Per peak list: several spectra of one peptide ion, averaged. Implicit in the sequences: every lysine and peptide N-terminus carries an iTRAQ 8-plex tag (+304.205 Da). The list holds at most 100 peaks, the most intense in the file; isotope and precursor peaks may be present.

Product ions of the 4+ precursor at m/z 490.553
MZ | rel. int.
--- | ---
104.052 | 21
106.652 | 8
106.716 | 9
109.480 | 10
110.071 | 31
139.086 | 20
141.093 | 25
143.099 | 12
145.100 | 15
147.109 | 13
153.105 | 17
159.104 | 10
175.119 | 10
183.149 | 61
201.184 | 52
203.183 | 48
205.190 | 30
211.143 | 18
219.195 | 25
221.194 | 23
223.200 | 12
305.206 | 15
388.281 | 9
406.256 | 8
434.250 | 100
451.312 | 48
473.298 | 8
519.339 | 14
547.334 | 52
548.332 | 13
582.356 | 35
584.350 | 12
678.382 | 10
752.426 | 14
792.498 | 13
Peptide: ELMGKPLMK
Probability: 99%
Mods: only the fixed ones | Calculated monoisotopic mass: 1958.1825 Da | Matched intensity: 42% | Bonds covered: 6 of 8 | Protein match: Elongation factor 2 (LOS1, Q9ASR1) | Position in protein: 311-319
Peak annotations:
y1 +K	451.312
y2 +M	582.356
y4 +PL	792.498
b1 +E	434.250
b2 +L	547.334
b3 +M	678.382
b5²⁺ +GK	584.350
a1	406.256
a2	519.339
imm M	104.052
whole tag	305.206
b2+i	548.332

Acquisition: The sample material stems from Arabidopsis thaliana. The spectra were recorded with HCD fragmentation.